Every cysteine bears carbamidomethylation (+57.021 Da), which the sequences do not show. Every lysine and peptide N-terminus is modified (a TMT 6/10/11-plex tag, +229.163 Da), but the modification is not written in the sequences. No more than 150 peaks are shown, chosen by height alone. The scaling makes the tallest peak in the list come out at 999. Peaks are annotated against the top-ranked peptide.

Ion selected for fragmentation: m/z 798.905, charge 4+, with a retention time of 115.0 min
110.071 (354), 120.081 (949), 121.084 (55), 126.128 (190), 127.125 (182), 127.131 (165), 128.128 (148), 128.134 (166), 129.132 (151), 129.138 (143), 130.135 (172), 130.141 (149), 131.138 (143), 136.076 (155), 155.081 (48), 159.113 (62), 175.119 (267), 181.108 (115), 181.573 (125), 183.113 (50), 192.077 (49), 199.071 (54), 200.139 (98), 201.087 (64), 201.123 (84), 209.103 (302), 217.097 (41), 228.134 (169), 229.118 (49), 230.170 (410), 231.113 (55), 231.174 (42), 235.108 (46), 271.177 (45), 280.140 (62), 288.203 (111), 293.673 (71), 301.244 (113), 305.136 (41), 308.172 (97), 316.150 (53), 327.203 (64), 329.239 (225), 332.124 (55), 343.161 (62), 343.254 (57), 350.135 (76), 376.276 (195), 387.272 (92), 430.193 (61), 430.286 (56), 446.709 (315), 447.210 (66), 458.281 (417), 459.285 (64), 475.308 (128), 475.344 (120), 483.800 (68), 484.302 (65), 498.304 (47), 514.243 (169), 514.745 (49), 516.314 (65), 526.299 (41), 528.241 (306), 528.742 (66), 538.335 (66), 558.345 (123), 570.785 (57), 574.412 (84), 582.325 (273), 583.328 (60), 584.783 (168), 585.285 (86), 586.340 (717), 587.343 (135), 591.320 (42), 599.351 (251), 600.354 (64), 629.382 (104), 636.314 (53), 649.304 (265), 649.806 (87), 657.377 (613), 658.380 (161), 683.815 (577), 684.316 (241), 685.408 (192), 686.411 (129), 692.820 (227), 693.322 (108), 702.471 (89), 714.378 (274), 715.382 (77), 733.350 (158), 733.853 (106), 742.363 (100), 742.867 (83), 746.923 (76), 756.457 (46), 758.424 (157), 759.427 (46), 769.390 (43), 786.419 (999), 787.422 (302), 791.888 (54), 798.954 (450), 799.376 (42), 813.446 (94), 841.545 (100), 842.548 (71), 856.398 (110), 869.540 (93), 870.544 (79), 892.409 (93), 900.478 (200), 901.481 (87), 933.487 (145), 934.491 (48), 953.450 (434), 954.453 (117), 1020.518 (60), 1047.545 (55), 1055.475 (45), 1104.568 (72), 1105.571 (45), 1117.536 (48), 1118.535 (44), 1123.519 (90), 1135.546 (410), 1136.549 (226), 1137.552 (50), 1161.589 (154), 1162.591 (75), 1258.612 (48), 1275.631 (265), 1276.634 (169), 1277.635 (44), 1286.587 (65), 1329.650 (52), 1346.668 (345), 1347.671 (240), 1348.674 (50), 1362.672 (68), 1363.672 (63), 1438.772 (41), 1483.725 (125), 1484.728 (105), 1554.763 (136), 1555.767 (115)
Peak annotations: 786.419 (b5); 120.081 (imm(F)); 586.340 (b3); 657.377 (b4); 458.281 (b2); 1135.546 (b8); 230.170 (intact tag); 110.071 (imm(H)); 1346.668 (y13-CH4SO); 787.422 (b5 iso1); 714.378 (y6-CH4SO); 175.119 (y1); 1275.631 (y12-CH4SO); 599.351 (y5-CH4SO); 1347.671 (y13-CH4SO iso1); 1136.549 (b8 iso1); 329.239 (b1); 900.478 (y8-CH4SO); 126.128 (tag reporter); 127.125 (tag reporter); 130.135 (tag reporter); 1276.634 (y12-CH4SO iso1); 584.783 (y10²⁺); 128.134 (tag reporter); 127.131 (tag reporter); 658.380 (b4 iso1); 758.424 (a5); 1161.589 (y11-CH4SO); 129.132 (tag reporter); 130.141 (tag reporter); 128.128 (tag reporter); 933.487 (b6); 129.138 (tag reporter); 131.138 (tag reporter); 1554.763 (y15-CH4SO); 587.343 (b3 iso1); 1483.725 (y14-CH4SO); 558.345 (a3); 1555.767 (y15-CH4SO iso1); 301.244 (a1); 288.203 (y2); 1484.728 (y14-CH4SO iso1); 629.382 (a4); 308.172 (int(VAH)); 813.446 (y7-CH4SO); 387.272 (y3); 901.481 (y8-CH4SO iso1); 585.285 (y10²⁺ iso1); 715.382 (y6-CH4SO iso1); 350.135 (int(FSD)); 1162.591 (y11-CH4SO iso1); 1104.568 (y10-CH4SO); 1362.672 (b10); 516.314 (y4); 459.285 (b2 iso1); 327.203 (int(NLV)); 600.354 (y5-CH4SO iso1); 1363.672 (b10 iso1); 343.161 (int(DLN)); 280.140 (int(AHA)); 430.193 (int(SDLN)); 1020.518 (b7); 430.286 (a2); 1047.545 (y9-CH4SO); 332.124 (int(FSD-H2O)); 121.084 (imm(F) iso1); 316.150 (int(SDL)); 1137.552 (b8 iso2); 1348.674 (y13-CH4SO iso2); 934.491 (b6 iso1); 1117.536 (b8-H2O); 498.304 (y4-H2O); 759.427 (a5 iso1); 271.177 (y2-NH3); 1105.571 (y10-CH4SO iso1); 1277.635 (y12-CH4SO iso2); 1118.535 (b8-H2O iso1); 769.390 (b5-NH3); 231.174 (intact tag iso1)
First choice: VEQAEFSDLNLVAHANGGFSVDM(+15.99)EVLR
ID confidence: 0.99
Modifications: oxidation on M23
Calculated mass: 3191.5760 Da
Bonds covered: 14 of 26
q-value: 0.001
Source protein: Synapsin-1 (Syn1, O88935)
Location: 143-169
Species: Mus musculus
Neutral mass: 3191.591 Da
Residues whose order the peaks leave open: L9-N10, L11-G17, G18-M23

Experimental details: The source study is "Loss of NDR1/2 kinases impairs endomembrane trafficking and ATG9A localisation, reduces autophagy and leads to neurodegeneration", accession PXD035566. The specimen is from Mus musculus. Sample conditions: strain: C57BL/6J background; material: hippocampus; time: postnatal day 20; extract: total proteome (phospho-enrichment flow-through), high-pH reversed-phase fraction; tmt mix: 5 control and 5 Ndr1/2 double knockout hippocampi; fraction: high-pH fraction 4. Protease: trypsin. The instrument was Orbitrap Eclipse, and the fragmentation method was HCD.